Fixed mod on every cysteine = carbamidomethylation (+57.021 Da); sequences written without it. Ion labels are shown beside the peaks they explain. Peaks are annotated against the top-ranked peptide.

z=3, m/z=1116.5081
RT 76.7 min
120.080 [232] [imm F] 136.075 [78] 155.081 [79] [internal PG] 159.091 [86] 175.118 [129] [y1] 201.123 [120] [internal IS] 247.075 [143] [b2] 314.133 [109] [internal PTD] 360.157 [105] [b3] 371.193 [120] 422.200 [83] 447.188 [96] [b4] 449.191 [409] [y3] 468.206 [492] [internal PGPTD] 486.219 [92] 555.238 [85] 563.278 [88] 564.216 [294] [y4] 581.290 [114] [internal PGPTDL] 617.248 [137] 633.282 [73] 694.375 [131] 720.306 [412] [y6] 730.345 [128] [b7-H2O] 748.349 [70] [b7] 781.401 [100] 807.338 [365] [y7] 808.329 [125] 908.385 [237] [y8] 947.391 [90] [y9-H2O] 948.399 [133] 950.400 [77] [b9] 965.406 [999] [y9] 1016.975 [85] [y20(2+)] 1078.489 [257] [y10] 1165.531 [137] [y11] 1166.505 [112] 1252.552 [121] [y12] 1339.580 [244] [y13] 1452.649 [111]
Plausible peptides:
* MDISSTISDFMSPGPTDLLSSSLGTSGVDCNR (99%)
Modifications: only the fixed ones
Monoisotopic mass: 3346.5003 Da
Error: +0.6 ppm
Intensity explained: 78%
Species: Homo sapiens
Observed mass: 3346.502 Da
Stretches of unproven order: M1-D2, S5-I7, S8-D9, F10-S12, P13-L19, G27-V28, C30-N31

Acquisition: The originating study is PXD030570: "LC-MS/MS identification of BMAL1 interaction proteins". Sample organism: Homo sapiens. Cleavage enzyme: trypsin. Peptides were fragmented with HCD and the spectra were recorded on Q Exactive.